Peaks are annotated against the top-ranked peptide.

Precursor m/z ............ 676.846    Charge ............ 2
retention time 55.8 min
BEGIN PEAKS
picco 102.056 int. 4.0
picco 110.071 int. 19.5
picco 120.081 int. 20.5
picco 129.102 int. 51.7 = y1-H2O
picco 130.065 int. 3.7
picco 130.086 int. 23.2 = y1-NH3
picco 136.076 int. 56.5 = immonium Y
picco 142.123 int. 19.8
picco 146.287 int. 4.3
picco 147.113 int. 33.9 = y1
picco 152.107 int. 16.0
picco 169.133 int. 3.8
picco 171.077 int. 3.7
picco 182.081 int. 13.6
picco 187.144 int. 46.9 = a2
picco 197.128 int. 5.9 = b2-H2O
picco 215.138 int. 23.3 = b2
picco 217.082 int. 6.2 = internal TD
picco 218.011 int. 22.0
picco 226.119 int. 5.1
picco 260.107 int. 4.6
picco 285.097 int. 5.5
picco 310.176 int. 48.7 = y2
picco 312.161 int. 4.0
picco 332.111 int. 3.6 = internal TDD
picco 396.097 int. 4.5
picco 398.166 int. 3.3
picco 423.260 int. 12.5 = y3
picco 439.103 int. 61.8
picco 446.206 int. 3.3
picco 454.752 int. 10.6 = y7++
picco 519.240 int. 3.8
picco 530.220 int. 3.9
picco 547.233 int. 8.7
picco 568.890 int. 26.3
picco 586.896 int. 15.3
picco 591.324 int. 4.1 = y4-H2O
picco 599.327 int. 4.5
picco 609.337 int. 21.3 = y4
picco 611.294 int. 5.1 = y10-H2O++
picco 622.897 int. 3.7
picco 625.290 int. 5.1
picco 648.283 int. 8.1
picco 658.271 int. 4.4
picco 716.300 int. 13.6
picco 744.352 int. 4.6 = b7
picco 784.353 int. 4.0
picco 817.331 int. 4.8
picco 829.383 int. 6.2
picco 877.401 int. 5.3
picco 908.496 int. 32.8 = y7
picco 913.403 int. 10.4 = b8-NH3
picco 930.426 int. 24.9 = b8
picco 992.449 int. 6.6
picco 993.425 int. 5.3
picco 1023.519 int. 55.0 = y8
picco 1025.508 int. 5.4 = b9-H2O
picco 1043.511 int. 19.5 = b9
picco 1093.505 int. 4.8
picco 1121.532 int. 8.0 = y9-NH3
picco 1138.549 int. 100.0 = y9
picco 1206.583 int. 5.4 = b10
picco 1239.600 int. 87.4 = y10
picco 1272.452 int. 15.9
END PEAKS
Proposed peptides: {"LTDDGNKWLYK": "99%"}
Mods: none
Molecular formula: C62H93N15O19
Calculated monoisotopic mass: 1351.6772 Da
Share of listed intensity explained: 65%
Bonds covered: 8 of 10
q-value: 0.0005
Source protein: 26S proteasome non-ATPase regulatory subunit 2 (PSMD2, Q13200)
Protein positions: 391-401

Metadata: Sampled organism(s): Homo sapiens. The sample: extract: MHC class I immunoprecipitated peptides. Protease digestion: not performed. Spectra were acquired on orbitrap.